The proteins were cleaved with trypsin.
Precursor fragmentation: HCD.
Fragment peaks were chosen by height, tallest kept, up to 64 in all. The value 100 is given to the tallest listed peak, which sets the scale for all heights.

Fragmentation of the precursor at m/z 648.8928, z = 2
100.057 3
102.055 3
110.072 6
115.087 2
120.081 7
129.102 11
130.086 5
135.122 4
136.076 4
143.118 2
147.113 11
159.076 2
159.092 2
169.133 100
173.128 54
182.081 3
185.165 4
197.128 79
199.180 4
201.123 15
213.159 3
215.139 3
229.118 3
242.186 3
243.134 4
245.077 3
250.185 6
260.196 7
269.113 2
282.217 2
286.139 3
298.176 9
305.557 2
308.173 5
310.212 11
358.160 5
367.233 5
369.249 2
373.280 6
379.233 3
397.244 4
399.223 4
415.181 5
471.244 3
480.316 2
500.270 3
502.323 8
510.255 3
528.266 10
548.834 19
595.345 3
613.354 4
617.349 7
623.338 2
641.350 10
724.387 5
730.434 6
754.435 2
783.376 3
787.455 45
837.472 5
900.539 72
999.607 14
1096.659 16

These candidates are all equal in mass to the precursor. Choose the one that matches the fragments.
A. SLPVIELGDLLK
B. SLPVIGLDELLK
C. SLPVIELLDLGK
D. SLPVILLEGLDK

B, SLPVIGLDELLK.

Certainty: 0.99
Annotated peaks: {"102.055": "Imm-E", "129.102": "y1-H2O", "130.086": "y1-NH3", "147.113": "y1", "169.133": "internal PV-CO", "173.128": "a2", "185.165": "internal VI-CO", "197.128": "internal PV", "201.123": "b2", "213.159": "internal VI", "215.139": "internal EL-CO", "229.118": "internal LD", "242.186": "y2-H2O", "243.134": "internal EL", "245.077": "internal DE", "260.196": "y2", "286.139": "internal GLD", "298.176": "b3", "310.212": "internal LPV", "358.160": "internal LDE", "367.233": "internal PVIG", "369.249": "a4", "373.280": "y3", "379.233": "b4-H2O", "397.244": "b4", "399.223": "internal IGLD", "415.181": "internal GLDE", "471.244": "internal LDEL", "480.316": "internal PVIGL", "502.323": "y4", "548.834": "y10++", "595.345": "internal PVIGLD", "617.349": "y5", "730.434": "y6", "787.455": "y7", "900.539": "y8", "999.607": "y9", "1096.659": "y10"}